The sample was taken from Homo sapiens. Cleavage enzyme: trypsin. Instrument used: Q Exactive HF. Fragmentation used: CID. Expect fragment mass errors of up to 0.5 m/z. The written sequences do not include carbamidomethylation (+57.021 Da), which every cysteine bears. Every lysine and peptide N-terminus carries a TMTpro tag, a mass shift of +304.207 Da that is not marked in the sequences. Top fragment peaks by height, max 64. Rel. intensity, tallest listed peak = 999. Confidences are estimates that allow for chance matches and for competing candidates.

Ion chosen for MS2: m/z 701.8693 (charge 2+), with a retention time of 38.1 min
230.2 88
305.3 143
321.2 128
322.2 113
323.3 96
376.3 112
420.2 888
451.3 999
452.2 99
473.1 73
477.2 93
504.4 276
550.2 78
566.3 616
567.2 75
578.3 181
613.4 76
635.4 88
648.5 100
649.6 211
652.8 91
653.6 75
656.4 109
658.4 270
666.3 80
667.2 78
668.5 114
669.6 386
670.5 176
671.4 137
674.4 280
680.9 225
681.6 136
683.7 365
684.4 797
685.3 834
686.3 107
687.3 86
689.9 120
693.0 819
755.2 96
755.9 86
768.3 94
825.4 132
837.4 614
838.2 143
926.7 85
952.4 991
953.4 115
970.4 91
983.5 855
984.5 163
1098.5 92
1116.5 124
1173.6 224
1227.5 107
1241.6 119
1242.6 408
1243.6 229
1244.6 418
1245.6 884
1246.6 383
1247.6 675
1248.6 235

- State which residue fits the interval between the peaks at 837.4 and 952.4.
  Gap of 115.0 observed, consistent with residue mass 115.0 for aspartate (D).

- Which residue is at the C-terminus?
  K (lysine).

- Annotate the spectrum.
  451.3 (y(1)), 566.3 (y(2)), 768.3 (y(4)), 825.4 (y(5)), 983.5 (y(7)), 420.2 (b(1)), 477.2 (b(2)), 578.3 (b(3)), 635.4 (b(4)), 837.4 (b(6)), 952.4 (b(7)), 550.2 (a(3)), 693.0 (parent-H2O 2+), 452.2 (y(1) M+1), 567.2 (y(2) M+1), 838.2 (b(6) M+1), 953.4 (b(7) M+1), 984.5 (y(7) M+1)

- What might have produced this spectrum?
  DGTGSDDK - very high

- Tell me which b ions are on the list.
  b1, b2, b3, b4, b6 and b7.

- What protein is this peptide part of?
  Microtubule-associated protein tau (MAPT, P10636), residues 384 to 391.

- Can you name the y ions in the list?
  y1, y2, y4, y5 and y7.

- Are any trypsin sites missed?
  The peptide contains none.